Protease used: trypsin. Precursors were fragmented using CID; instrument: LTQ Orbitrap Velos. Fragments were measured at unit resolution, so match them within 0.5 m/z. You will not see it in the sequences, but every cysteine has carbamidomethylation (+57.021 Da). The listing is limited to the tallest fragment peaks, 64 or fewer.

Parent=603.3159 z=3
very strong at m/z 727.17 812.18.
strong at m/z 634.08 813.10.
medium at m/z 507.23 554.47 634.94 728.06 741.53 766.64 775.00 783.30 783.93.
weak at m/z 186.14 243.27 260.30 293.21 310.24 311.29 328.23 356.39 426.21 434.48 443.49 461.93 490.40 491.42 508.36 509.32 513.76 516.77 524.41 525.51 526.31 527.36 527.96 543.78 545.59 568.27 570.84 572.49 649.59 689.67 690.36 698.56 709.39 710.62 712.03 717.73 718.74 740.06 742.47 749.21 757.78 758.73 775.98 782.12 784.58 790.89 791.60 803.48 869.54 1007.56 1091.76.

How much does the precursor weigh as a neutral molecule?
1806.926 Da, found by subtracting 1.00728 from the m/z and multiplying the difference by 3.

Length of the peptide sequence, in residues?
18 amino acid residues.

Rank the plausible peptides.
GQGIGEPGSHFPVIGDLK, 99%

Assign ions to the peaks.
b2 = 186.14, y2 = 260.30, y12++ = 634.08, y13++ = 698.56, y14++ = 727.17, y7 = 741.53, y7 13C = 742.47, b9 or y15++ = 783.30, y16++ = 812.18